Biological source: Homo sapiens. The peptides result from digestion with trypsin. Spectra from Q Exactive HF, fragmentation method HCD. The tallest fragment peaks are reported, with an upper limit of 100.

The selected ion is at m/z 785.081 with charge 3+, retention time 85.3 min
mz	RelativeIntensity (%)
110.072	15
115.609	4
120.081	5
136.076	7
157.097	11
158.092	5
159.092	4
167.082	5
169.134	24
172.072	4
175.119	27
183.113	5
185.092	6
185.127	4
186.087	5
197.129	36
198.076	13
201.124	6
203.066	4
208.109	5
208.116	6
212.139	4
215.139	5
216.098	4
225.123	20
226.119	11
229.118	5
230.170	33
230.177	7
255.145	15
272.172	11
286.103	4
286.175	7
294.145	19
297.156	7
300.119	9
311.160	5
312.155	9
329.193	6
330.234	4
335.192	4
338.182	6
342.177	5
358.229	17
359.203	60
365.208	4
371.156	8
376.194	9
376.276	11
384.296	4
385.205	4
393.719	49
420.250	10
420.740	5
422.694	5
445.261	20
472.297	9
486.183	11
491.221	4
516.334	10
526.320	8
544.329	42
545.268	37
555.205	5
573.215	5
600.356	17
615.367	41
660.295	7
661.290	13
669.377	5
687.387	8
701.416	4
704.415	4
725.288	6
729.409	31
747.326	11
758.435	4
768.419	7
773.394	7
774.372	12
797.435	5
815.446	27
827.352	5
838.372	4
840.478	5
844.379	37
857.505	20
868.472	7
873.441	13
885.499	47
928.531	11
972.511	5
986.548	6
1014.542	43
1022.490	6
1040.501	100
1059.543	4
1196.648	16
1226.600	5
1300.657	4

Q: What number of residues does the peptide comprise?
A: 21 residues in total.

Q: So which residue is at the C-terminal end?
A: R = arginine.

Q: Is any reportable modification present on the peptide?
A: Yes, specifically a TMT 6/10/11-plex tag on the N-terminus.

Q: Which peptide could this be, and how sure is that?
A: (+229.16)-QSVANGVEISVPVPSDADSPR
Estimated confidence: 0.99

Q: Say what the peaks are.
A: 157.10 = int GV, 158.09 = y1-NH3, 167.08 = int PS-H2O, 169.13 = int VP-CO, 172.07 = int NG, 175.12 = y1, 183.11 = int IS-H2O, 185.09 = int PS, 186.09 = int AN, 197.13 = int VP, 201.12 = int IS, 203.07 = int SD, 229.12 = int VE, 230.17 = cleaved tag, 255.15 = y2-NH3, 272.17 = y2, 300.12 = int PSD, 330.23 = a1, 342.18 = y3-NH3, 358.23 = b1, 359.20 = y3, 371.16 = int PSDA, 422.69 = y8 2+, 445.26 = b2, 486.18 = int PSDAD, 516.33 = a3, 526.32 = b3-H2O, 544.33 = b3, 545.27 = y5, 573.22 = int PSDADS, 615.37 = b4, 660.30 = y6, 701.42 = a5, 729.41 = b5, 747.33 = y7, 768.42 = b6-H2O, 827.35 = y8-NH3, 844.38 = y8, 857.51 = a7, 868.47 = b7-NH3, 885.50 = b7, 986.55 = a8, 1014.54 = b8, 1022.49 = y10-H2O, 1040.50 = y10, 1196.65 = b10-H2O, 1226.60 = y12

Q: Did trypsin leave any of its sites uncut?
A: There are none.

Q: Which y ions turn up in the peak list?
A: y1, y2, y3, y5, y6, y7, y8, y10 and y12.

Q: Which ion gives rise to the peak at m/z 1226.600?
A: The identity of the m/z 1226.600 peak is y12: the last 12 residues (SVPVPSDADSPR), charge 1+.